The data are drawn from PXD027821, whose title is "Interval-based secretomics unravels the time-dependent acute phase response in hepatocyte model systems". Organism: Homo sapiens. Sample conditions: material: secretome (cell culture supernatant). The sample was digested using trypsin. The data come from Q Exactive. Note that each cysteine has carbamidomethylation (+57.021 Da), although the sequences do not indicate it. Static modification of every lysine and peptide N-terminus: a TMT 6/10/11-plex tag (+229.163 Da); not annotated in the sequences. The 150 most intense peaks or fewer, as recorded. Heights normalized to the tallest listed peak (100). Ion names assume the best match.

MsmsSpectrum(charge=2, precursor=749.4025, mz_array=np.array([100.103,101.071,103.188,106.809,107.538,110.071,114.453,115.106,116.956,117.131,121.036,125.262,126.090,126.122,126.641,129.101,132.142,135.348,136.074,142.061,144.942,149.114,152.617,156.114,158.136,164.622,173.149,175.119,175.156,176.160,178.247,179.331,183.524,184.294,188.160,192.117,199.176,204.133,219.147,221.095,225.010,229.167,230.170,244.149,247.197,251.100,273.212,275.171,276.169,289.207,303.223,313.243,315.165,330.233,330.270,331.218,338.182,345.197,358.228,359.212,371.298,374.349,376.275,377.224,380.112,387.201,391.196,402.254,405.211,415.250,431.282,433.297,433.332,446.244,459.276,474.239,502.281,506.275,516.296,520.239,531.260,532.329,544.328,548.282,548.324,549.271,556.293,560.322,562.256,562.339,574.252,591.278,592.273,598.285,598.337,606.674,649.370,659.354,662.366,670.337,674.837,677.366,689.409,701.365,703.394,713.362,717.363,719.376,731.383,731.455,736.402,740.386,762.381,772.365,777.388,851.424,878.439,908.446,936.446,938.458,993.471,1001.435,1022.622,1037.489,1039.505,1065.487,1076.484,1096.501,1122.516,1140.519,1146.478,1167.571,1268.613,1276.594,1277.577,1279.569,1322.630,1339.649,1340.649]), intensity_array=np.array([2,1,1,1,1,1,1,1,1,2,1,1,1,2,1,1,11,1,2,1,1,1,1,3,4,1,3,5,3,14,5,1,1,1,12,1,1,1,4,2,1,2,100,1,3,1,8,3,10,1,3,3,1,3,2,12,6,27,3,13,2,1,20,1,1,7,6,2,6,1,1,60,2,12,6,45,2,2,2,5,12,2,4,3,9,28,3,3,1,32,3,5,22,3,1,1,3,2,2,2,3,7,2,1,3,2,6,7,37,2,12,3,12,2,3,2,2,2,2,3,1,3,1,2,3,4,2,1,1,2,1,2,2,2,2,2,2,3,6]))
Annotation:
ion	m/z
y1	376.275
y2	433.297
y3	562.339
y4	649.370
y5	736.402
y6	851.424
y7	938.458
y8	1039.505
y9	1167.571
b1	331.218
b2	459.276
b3	560.322
b5	762.381
b7	936.446
b8	1065.487
b9	1122.516
y3-H2O	544.328
y5-NH3	719.376
a1	303.223
a2	431.282
a3	532.329
a7	908.446
a8	1037.489
p-H2O++	740.386
imm. Q	101.071
cleaved tag	230.170
reporter ion	126.122
Best candidate: TQTSDSSEGK (0.90)
Modified residues: only the fixed ones
Calculated mass: 1496.7724 Da
Precursor error: +12.0 ppm
Bond coverage: 9 of 9
Species: Homo sapiens
Precursor neutral mass: 1496.790 Da